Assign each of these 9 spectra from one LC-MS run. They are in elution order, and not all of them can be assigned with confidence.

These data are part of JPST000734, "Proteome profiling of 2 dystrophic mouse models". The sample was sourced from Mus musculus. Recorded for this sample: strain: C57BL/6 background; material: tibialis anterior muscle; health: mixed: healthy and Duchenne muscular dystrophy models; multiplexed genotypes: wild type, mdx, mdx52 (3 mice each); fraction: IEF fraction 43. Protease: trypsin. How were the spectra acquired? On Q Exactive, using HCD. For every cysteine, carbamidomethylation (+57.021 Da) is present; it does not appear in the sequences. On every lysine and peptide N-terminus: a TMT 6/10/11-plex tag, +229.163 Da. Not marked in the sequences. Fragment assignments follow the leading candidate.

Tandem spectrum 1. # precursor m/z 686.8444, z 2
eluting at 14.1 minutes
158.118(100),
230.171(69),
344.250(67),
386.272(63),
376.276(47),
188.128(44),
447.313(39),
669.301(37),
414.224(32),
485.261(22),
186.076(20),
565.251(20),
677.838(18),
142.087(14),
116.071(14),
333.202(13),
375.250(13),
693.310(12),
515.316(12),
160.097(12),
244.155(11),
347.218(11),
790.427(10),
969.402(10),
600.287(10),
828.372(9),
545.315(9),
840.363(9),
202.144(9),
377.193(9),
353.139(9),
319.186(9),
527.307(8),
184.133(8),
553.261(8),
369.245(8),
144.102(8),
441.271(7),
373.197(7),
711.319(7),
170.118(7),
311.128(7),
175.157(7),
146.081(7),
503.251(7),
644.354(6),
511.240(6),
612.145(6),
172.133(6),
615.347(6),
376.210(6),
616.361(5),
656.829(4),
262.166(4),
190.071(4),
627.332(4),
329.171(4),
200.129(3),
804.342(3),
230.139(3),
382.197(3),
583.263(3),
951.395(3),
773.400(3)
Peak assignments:
| m/z | ion |
|---|---|
| 376.276 | y1 |
| 447.313 | y2 |
| 600.287 | y3 |
| 386.272 | b1 |
| 515.316 | b2 |
| 644.354 | b3 |
| 773.400 | b4 |
| 583.263 | y3-NH3 |
| 711.319 | y4-H2O |
| 840.363 | y5-H2O |
| 969.402 | y6-H2O |
| 627.332 | b3-NH3 |
| 616.361 | a3 |
| 677.838 | precursor-H2O 2+ |
| 230.171 | tag ion |
ID: REEEDAK with a calcium ion in place of two protons (+37.947 Da) (unlocalised) - high
Observed mass: 1371.674 Da

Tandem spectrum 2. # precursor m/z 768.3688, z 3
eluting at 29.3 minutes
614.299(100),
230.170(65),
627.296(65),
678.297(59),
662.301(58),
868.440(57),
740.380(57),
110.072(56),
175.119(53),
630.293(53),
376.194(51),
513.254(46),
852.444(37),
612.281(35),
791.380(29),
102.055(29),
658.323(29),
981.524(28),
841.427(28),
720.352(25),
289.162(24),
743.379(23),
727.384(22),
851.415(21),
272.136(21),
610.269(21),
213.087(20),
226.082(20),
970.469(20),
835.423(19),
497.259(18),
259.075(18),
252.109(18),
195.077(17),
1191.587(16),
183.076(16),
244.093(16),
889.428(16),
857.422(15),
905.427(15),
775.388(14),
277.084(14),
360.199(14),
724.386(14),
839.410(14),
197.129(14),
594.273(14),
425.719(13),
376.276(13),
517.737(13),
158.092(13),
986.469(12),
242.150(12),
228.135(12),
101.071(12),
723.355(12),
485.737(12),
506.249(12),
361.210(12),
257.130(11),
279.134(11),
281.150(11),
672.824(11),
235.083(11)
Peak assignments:
| m/z | ion |
|---|---|
| 175.119 | y1 |
| 289.162 | y2 |
| 376.194 | y3 |
| 513.254 | y4 |
| 257.130 | y4 2+ |
| 627.296 | y5 |
| 740.380 | y6 |
| 868.440 | y7 |
| 981.524 | y8 |
| 361.210 | b1 |
| 662.301 | b4 |
| 775.388 | b5 |
| 889.428 | b6 |
| 158.092 | y1-NH3 |
| 272.136 | y2-NH3 |
| 610.269 | y5-NH3 |
| 723.355 | y6-NH3 |
| 851.415 | y7-NH3 |
| 425.719 | y7-H2O 2+ |
| 101.071 | immonium Q |
| 102.055 | immonium E |
| 110.072 | immonium H |
| 230.170 | tag ion |
ID: MEGDLNE[+14.0157]M[+15.9949]E[+14.0157]IQLNHSNR - low or M[+15.9949]EGDLNE[+14.0157]ME[+14.0157]IQLNHSNR - very low
Localization is not certain.
Observed mass: 2302.085 Da

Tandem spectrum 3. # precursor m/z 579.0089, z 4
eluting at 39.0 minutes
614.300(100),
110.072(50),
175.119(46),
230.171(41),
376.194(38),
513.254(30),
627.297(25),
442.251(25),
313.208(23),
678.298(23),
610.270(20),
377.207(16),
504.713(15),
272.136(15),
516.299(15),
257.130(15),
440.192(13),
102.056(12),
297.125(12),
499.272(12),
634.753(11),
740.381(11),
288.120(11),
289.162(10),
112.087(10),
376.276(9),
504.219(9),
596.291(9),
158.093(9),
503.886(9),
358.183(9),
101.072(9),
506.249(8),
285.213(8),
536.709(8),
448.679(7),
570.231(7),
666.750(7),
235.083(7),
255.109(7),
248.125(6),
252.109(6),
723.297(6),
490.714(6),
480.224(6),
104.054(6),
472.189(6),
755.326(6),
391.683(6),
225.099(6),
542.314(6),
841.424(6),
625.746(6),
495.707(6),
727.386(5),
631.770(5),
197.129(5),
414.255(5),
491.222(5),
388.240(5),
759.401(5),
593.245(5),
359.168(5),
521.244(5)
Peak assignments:
| m/z | ion |
|---|---|
| 175.119 | y1 |
| 289.162 | y2 |
| 376.194 | y3 |
| 513.254 | y4 |
| 257.130 | y4 2+ |
| 627.297 | y5 |
| 740.381 | y6 |
| 377.207 | b1 |
| 506.249 | b2 |
| 678.298 | b4 |
| 158.093 | y1-NH3 |
| 272.136 | y2-NH3 |
| 358.183 | y3-H2O |
| 359.168 | y3-NH3 |
| 248.125 | y4-H2O 2+ |
| 610.270 | y5-NH3 |
| 631.770 | y10-NH3 2+ |
| 442.251 | b2-CH4SO |
| 499.272 | b3-CH4SO |
| 614.300 | b4-CH4SO |
| 727.386 | b5-CH4SO |
| 841.424 | b6-CH4SO |
| 225.099 | int HS |
| 252.109 | int NH |
| 101.072 | immonium Q |
| 102.056 | immonium E |
| 104.054 | immonium M |
| 110.072 | immonium H |
| 112.087 | immonium R-NH3 |
| 230.171 | tag ion |
ID: M[+15.9949]EGDLNEMEIQLNHSNR plus a calcium ion in place of two protons (+37.947 Da), site not determined - high
Observed mass: 2312.006 Da

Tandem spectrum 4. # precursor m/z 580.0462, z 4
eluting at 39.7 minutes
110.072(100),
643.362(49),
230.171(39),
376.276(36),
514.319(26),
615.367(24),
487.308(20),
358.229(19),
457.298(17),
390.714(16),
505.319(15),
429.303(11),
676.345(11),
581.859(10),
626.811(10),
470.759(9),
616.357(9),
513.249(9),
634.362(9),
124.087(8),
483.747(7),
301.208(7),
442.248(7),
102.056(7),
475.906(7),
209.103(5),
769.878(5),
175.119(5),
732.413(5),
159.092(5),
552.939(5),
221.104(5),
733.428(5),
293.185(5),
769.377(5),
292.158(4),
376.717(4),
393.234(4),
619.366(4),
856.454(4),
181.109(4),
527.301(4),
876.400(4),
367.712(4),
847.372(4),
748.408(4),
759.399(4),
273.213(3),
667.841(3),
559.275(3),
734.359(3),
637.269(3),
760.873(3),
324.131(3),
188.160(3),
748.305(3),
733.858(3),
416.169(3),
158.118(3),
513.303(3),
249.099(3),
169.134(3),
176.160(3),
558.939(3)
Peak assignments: nothing assigned
ID: unknown
Observed mass: 2316.156 Da

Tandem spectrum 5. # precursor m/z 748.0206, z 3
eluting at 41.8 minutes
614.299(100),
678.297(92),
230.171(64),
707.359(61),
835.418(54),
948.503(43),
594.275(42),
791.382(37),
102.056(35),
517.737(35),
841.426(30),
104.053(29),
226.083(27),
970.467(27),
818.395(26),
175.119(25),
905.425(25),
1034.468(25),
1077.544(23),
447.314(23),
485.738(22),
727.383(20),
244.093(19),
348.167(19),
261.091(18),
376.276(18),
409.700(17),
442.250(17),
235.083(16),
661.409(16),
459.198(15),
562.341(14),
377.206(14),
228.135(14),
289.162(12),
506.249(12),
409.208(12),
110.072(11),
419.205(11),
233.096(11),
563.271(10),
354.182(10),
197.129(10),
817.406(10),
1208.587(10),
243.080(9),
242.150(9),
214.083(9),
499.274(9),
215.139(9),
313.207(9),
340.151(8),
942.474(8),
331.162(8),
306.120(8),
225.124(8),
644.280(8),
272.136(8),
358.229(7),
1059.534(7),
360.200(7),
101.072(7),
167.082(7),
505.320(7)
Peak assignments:
| m/z | ion |
|---|---|
| 175.119 | y1 |
| 289.162 | y2 |
| 360.200 | y3 |
| 594.275 | y5 |
| 707.359 | y6 |
| 354.182 | y6 2+ |
| 835.418 | y7 |
| 948.503 | y8 |
| 1077.544 | y9 |
| 1208.587 | y10 |
| 377.206 | b1 |
| 506.249 | b2 |
| 563.271 | b3 |
| 678.297 | b4 |
| 791.382 | b5 |
| 905.425 | b6 |
| 1034.468 | b7 |
| 272.136 | y2-NH3 |
| 818.395 | y7-NH3 |
| 409.700 | y7-NH3 2+ |
| 1059.534 | y9-H2O |
| 442.250 | b2-CH4SO |
| 499.274 | b3-CH4SO |
| 614.299 | b4-CH4SO |
| 727.383 | b5-CH4SO |
| 841.426 | b6-CH4SO |
| 970.467 | b7-CH4SO |
| 226.083 | int NE-H2O |
| 228.135 | int LN |
| 233.096 | int EM-CO |
| 235.083 | int N[-17.0265]H |
| 242.150 | int IQ |
| 243.080 | int EM-H2O |
| 244.093 | int NE |
| 261.091 | int EM |
| 306.120 | int N[-17.0265]HA |
| 348.167 | int LN[-17.0265]H |
| 419.205 | int LN[-17.0265]HA |
| 101.072 | immonium Q |
| 102.056 | immonium E |
| 104.053 | immonium M |
| 110.072 | immonium H |
| 230.171 | tag ion |
ID: M[+15.9949]EGDLNEMEIQLN[-17.0265]HANR - moderate
Observed mass: 2241.040 Da

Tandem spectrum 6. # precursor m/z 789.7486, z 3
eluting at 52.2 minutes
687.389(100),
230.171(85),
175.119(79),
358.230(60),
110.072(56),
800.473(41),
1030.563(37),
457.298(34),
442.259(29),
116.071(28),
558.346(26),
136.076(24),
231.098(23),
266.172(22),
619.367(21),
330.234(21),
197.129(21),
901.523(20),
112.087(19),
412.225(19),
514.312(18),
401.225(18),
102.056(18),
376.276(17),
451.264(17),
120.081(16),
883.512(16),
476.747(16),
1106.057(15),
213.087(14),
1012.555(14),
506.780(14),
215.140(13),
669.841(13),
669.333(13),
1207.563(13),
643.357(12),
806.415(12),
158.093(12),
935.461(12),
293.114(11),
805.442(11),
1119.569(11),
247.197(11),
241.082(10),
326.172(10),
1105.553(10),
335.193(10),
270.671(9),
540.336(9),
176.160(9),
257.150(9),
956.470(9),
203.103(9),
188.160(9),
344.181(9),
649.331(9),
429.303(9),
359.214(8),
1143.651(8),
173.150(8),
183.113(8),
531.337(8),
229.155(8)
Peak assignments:
| m/z | ion |
|---|---|
| 175.119 | y1 |
| 531.337 | y4 |
| 266.172 | y4 2+ |
| 412.225 | y6 2+ |
| 476.747 | y7 2+ |
| 358.230 | b1 |
| 457.298 | b2 |
| 558.346 | b3 |
| 687.389 | b4 |
| 800.473 | b5 |
| 901.523 | b6 |
| 1030.563 | b7 |
| 1143.651 | b8 |
| 158.093 | y1-NH3 |
| 401.225 | y3-NH3 |
| 514.312 | y4-NH3 |
| 643.357 | y5-NH3 |
| 806.415 | y6-NH3 |
| 935.461 | y7-NH3 |
| 1207.563 | y9-NH3 |
| 540.336 | b3-H2O |
| 883.512 | b6-H2O |
| 1012.555 | b7-H2O |
| 330.234 | a1 |
| 429.303 | a2 |
| 197.129 | int IT-H2O |
| 203.103 | int TE-CO |
| 213.087 | int TE-H2O |
| 215.140 | int IT |
| 229.155 | int IE[+14.0157]-CO |
| 231.098 | int TE |
| 257.150 | int IE[+14.0157] |
| 293.114 | int EY |
| 326.172 | int TEI-H2O |
| 344.181 | int TEI |
| 102.056 | immonium E |
| 112.087 | immonium R-NH3 |
| 136.076 | immonium Y |
| 230.171 | tag ion |
ID: QVTEITEIE[+14.0157]EEYEISRR - low or QVTEITEIEE[+14.0157]EYEISRR - low
Localization is not certain.
Observed mass: 2366.224 Da

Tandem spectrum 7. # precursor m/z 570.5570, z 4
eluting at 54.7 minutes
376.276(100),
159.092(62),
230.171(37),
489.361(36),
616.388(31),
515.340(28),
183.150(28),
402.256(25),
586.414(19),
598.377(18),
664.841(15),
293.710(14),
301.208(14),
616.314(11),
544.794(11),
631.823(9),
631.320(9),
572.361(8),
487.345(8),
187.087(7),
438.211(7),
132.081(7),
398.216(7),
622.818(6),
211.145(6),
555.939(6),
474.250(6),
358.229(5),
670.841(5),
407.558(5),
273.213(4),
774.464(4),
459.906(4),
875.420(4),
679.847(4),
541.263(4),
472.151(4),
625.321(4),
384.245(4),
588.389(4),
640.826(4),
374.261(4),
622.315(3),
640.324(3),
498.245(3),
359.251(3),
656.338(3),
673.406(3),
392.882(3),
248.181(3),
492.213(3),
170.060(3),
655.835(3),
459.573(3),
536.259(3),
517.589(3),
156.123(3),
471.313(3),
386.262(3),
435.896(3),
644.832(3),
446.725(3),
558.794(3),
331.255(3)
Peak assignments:
| m/z | ion |
|---|---|
| 376.276 | y1 |
| 489.361 | y2 |
| 586.414 | y3 |
| 293.710 | y3 2+ |
| 640.324 | y10 2+ |
| 301.208 | b1 |
| 402.256 | b2 |
| 515.340 | b3 |
| 616.388 | b4 |
| 359.251 | y1-NH3 |
| 631.320 | y10-H2O 2+ |
| 679.847 | y11-H2O 2+ |
| 384.245 | b2-H2O |
| 598.377 | b4-H2O |
| 273.213 | a1 |
| 374.261 | a2 |
| 487.345 | a3 |
| 588.389 | a4 |
| 183.150 | int PL-CO |
| 211.145 | int PL |
| 159.092 | immonium W |
| 230.171 | tag ion |
| 631.823 | y10-H2O 2+ isotope |
| 640.826 | y10 2+ isotope |
ID: ATLTWTPPLEDGGSPIK, carrying a calcium ion in place of two protons (+37.947 Da) at an undetermined site - high
Observed mass: 2278.199 Da

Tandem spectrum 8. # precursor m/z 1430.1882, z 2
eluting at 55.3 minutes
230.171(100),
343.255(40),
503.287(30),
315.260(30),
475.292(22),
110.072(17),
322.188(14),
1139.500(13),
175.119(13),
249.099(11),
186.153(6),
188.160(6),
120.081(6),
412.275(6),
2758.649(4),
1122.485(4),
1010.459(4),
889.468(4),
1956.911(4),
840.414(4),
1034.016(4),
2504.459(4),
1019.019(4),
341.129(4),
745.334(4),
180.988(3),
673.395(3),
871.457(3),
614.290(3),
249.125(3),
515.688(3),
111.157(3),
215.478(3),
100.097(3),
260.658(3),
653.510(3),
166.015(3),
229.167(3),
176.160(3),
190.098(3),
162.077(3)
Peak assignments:
| m/z | ion |
|---|---|
| 175.119 | y1 |
| 322.188 | y2 |
| 614.290 | y4 |
| 745.334 | y5 |
| 1010.459 | y7 |
| 1139.500 | y8 |
| 343.255 | b1 |
| 503.287 | b2 |
| 889.468 | b6 |
| 871.457 | b6-H2O |
| 315.260 | a1 |
| 475.292 | a2 |
| 110.072 | immonium H |
| 120.081 | immonium F |
| 230.171 | tag ion |
ID: LCPTTSFLVENLDEHQMYEFR at M+1 - moderate or LCPTTSFLVEN[+0.9840]LDEHQMYEFR - very low
Either deamidation, or the instrument picked a heavier isotope.
Observed mass: 2858.362 Da (M+1 peak)

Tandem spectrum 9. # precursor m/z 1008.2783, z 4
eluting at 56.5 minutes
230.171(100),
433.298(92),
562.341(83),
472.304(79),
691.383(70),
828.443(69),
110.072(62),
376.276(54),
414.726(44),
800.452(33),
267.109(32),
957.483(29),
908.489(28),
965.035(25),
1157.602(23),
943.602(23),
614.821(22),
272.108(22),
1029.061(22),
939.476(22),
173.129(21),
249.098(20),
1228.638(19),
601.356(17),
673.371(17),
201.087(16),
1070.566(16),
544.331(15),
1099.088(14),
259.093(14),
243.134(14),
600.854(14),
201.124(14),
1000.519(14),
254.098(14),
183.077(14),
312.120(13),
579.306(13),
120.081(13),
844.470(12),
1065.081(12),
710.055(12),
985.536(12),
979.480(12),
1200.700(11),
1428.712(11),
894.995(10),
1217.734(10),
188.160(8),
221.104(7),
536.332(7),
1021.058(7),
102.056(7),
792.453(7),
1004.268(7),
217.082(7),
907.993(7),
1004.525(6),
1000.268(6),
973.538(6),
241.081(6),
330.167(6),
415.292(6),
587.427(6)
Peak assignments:
| m/z | ion |
|---|---|
| 376.276 | y1 |
| 433.298 | y2 |
| 562.341 | y3 |
| 691.383 | y4 |
| 828.443 | y5 |
| 414.726 | y5 2+ |
| 957.483 | y6 |
| 1070.566 | y7 |
| 1157.602 | y8 |
| 579.306 | y8 2+ |
| 1228.638 | y9 |
| 614.821 | y9 2+ |
| 1428.712 | y11 |
| 587.427 | b1 |
| 943.602 | b4 |
| 472.304 | b4 2+ |
| 536.332 | b5 2+ |
| 1200.700 | b6 |
| 600.854 | b6 2+ |
| 544.331 | y3-H2O |
| 673.371 | y4-H2O |
| 939.476 | y6-H2O |
| 173.129 | int SL-CO |
| 183.077 | int EA-H2O |
| 201.087 | int EA |
| 201.124 | int SL |
| 241.081 | int EE-H2O |
| 243.134 | int EL |
| 249.098 | int EH-H2O |
| 259.093 | int EE |
| 267.109 | int EH |
| 330.167 | int SLE |
| 102.056 | immonium E |
| 110.072 | immonium H |
| 230.171 | tag ion |
| 601.356 | b6 2+ isotope |
ID: KQVEQEKCELQAALEEAEASLEHEEGK at M+1 - very low or KQVEQEKCEIQAALEEAEASLEHEEGK at M+1 - very low or KQVEQEKCELQ[+0.9840]AALEEAEASLEHEEGK - very low
Observed mass: 4029.084 Da (M+1 peak)